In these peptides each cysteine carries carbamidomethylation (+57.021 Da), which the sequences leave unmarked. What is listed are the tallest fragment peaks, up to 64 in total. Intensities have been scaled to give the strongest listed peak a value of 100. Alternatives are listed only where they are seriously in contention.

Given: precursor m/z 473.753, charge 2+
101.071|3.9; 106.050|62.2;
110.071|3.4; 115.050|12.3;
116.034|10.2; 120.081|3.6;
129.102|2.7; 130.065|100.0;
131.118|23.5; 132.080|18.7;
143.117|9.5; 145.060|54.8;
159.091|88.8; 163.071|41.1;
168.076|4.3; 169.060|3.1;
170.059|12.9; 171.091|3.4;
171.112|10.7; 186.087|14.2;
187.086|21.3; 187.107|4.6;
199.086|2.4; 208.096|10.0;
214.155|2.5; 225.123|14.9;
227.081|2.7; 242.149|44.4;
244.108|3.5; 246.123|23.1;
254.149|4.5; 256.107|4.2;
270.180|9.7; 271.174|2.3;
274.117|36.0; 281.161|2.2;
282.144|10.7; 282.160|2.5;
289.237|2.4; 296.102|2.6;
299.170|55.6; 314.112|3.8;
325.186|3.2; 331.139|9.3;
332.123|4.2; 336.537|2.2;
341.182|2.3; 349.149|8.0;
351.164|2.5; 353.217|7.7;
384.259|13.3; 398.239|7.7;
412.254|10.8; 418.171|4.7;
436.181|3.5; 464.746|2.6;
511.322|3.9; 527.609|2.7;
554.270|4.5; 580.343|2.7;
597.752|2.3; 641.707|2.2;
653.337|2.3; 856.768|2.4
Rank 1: LQGIVSWGS - 80%; else LQGLVSWGS - 10%; else IQGIVSWGS - 10%
Fragment annotation (top candidate):
y1: 106.05
y2: 163.07
y3: 349.15
y4: 436.18
b2: 242.15
b3: 299.17
b4: 412.25
b5: 511.32
y2-H2O: 145.06
y3-H2O: 331.14
y4-H2O: 418.17
b2-NH3: 225.12
b3-H2O: 281.16
b3-NH3: 282.14
b6-H2O: 580.34
a2: 214.16
a3: 271.17
a4: 384.26
prec-H2O^2: 464.75
int GI-CO: 143.12
int GI: 171.11
int QG: 186.09
int VS: 187.11
int WG: 244.11
int SW-CO: 246.12
int SW-H2O: 256.11
int GIV: 270.18
int SW: 274.12
int QGIV: 398.24
immonium Q: 101.07
immonium W: 159.09

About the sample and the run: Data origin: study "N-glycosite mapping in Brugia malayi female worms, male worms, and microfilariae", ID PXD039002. In terms of species, the sample is from Brugia malayi. Sample conditions: material: whole worms; time: adult female; treatment: PNGase F deglycosylation in 18O water; extract: total tryptic peptides (no enrichment). The peptides result from digestion with trypsin. Fragmentation: HCD; instrument: Q Exactive.